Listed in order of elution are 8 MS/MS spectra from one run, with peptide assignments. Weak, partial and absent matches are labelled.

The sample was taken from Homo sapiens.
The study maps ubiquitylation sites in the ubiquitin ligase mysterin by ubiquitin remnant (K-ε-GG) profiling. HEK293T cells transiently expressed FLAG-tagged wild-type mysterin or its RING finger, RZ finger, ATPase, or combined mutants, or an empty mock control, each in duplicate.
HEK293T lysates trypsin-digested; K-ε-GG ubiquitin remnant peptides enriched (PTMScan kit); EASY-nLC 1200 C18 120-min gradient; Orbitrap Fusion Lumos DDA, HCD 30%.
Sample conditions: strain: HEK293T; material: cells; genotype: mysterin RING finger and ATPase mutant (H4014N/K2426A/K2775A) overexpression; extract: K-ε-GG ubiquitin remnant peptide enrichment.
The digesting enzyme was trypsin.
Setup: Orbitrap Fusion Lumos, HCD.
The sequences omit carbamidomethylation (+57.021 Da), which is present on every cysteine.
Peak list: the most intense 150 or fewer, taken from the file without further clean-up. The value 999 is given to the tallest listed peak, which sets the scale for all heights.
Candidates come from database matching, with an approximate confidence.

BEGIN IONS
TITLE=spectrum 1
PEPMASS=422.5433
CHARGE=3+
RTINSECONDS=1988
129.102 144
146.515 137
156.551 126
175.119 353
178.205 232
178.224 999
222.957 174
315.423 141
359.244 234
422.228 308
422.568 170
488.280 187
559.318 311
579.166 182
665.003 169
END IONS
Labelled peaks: 175.12 = y1, 359.24 = y3, 488.28 = y4, 559.32 = y5
ID: ESTK(gg)M(ox)AEAIR
ID confidence: 90%
Formula: C50H88N16O20S | Monoisotopic mass: 1264.6082 Da | Intensity explained: 28% | Cleavages seen: 4 of 9 | Neutral mass: 1264.608 Da

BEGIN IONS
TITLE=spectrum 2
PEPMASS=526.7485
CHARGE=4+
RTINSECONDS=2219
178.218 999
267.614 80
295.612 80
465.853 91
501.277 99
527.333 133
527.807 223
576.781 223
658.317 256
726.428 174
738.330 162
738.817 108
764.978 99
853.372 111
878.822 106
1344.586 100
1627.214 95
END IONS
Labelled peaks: 501.28 = y4, 576.78 = y9++, 658.32 = y10++, 726.43 = y6, 738.33 = y11++, 853.37 = y13++
ID: K(gg)GVTECYECHPKPTQR
ID confidence: 90%
Formula: C87H138N28O29S2 | Monoisotopic mass: 2102.9626 Da | Intensity explained: 33% | Cleavages seen: 6 of 15 | Neutral mass: 2102.965 Da

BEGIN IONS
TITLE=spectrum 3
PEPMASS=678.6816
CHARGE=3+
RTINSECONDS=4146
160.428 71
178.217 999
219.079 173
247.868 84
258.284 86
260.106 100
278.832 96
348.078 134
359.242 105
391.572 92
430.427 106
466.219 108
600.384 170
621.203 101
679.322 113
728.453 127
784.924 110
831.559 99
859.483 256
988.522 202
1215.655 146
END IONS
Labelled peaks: 219.08 = b2, 359.24 = y3, 600.38 = y5, 728.45 = y6, 784.92 = y12-NH3++, 859.48 = y7, 988.52 = y8, 1215.66 = y10
ID: AM(ox)MVQK(gg)NIEMQLQAIR
ID confidence: 85%
Formula: C84H148N26O26S3 | Monoisotopic mass: 2033.0220 Da | Intensity explained: 37% | Cleavages seen: 7 of 15 | Neutral mass: 2033.023 Da

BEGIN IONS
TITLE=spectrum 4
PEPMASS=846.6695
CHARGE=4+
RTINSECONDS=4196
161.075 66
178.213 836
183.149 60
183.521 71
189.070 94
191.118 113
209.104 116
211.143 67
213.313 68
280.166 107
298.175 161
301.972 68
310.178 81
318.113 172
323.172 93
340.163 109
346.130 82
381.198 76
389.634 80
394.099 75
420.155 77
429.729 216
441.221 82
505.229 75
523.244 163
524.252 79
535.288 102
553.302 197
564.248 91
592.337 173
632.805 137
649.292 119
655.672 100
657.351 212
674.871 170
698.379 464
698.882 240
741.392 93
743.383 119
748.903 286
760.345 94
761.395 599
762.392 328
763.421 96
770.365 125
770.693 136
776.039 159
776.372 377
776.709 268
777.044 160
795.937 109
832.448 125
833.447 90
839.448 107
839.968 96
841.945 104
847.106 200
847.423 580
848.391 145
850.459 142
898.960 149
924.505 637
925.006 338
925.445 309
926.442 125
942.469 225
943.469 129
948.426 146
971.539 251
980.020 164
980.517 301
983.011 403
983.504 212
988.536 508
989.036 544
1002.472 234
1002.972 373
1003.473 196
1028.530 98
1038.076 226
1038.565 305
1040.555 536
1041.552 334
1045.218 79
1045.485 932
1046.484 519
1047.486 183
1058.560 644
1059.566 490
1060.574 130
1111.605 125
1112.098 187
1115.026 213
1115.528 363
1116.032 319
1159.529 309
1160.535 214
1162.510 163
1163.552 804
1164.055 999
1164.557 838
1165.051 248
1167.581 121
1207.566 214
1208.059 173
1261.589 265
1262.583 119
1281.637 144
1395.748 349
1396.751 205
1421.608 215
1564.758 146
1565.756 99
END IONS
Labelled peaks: 209.10 = b2, 280.17 = internal-PVT-H2O, 298.18 = internal-PVT, 310.18 = y2, 323.17 = internal-PPQ, 340.16 = internal-QPN, 381.20 = b8++, 429.73 = b9++, 523.24 = y9++, 553.30 = internal-PPVTSA, 649.29 = internal-PPQPND, 743.38 = b8-H2O, 760.35 = y6, 761.40 = b8, 762.39 = b8 isotope, 776.04 = y19+++, 776.37 = y19+++ isotope, 776.71 = y19+++ 2nd isotope, 777.04 = y19+++ 3rd isotope, 948.43 = y8, 971.54 = b10, 983.01 = b19-H2O++, 1002.47 = y16++, 1002.97 = y16++ isotope, 1003.47 = y16++ 2nd isotope, 1040.56 = b11-H2O, 1041.55 = b11-H2O isotope, 1045.49 = y9, 1046.48 = y9 isotope, 1047.49 = y9 2nd isotope, 1058.56 = b11, 1059.57 = b11 isotope, 1060.57 = b11 2nd isotope, 1115.03 = y18++, 1115.53 = y18++ isotope, 1116.03 = y18++ 2nd isotope, 1159.53 = y10, 1160.54 = y10 isotope, 1163.55 = y19++, 1164.06 = y19++ isotope, 1164.56 = y19++ 2nd isotope, 1165.05 = y19++ 3rd isotope, 1564.76 = y12, 1565.76 = y12 isotope
ID: AHPPVTSAPLSPPQPNDLYK(gg)NPTSSSEFYK
ID confidence: 90%
Formula: C152H227N39O49 | Monoisotopic mass: 3382.6470 Da | Intensity explained: 51% | Cleavages seen: 13 of 29 | Neutral mass: 3382.649 Da

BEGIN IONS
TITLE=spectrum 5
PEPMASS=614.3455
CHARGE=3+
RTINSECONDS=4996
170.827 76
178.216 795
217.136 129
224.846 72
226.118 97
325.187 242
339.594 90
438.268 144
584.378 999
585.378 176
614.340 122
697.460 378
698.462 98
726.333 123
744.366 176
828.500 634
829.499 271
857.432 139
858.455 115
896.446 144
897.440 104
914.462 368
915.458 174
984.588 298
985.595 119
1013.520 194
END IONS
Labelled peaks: 226.12 = internal-PQ, 325.19 = internal-PQV, 438.27 = internal-LPQV, 584.38 = y5, 585.38 = y5 isotope, 614.34 = p+++, 697.46 = y6, 698.46 = y6 isotope, 726.33 = b6-H2O, 744.37 = b6, 828.50 = y7, 829.50 = y7 isotope, 857.43 = b7, 896.45 = b8-H2O, 914.46 = b8, 915.46 = b8 isotope, 984.59 = y9, 985.60 = y9 isotope, 1013.52 = b9
ID: EK(gg)LSDGIGVMLPQVLK
ID confidence: 90%
Formula: C81H141N21O25S | Monoisotopic mass: 1840.0128 Da | Intensity explained: 78% | Cleavages seen: 6 of 15 | Neutral mass: 1840.015 Da

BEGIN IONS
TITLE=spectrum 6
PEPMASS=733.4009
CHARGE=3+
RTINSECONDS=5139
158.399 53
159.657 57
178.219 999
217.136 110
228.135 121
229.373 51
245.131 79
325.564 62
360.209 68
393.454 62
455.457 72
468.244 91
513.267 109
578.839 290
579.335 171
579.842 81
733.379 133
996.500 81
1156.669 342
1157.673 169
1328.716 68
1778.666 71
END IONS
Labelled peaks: 513.27 = b5, 578.84 = y10++, 1156.67 = y10, 1157.67 = y10 isotope, 1328.72 = y12
ID: GDINLLMLGDPGTAK(gg)SQLLK
ID confidence: 50%
Next best: GDINLLMLGDPGTAKSQLLK(gg), probability 5%
Neutral mass: 2197.181 Da

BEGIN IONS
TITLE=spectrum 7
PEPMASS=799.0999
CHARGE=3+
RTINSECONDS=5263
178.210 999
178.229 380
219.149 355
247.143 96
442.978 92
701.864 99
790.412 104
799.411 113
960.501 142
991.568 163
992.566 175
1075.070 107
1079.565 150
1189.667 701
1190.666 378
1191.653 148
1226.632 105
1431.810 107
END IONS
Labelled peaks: 219.15 = a2, 247.14 = b2, 991.57 = y8, 992.57 = y8 isotope, 1075.07 = y19++, 1189.67 = y10, 1190.67 = y10 isotope, 1431.81 = y11
ID: FVGGVYGGNIK(gg)PTPFLCLTLK
ID confidence: 60%
Neutral mass: 2394.278 Da

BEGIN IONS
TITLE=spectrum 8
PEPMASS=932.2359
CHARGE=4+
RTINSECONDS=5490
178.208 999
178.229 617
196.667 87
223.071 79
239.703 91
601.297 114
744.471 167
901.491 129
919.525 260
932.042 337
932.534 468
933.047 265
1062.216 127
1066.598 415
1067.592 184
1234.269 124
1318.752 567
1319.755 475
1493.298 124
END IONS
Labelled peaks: 744.47 = y5, 919.53 = b8, 1066.60 = b9, 1067.59 = b9 isotope, 1318.75 = y10, 1319.76 = y10 isotope
ID: KLVQTYSVFPNQDEMSDVVVQPYNSLLTLK(gg)R
ID confidence: 60%
Neutral mass: 3724.914 Da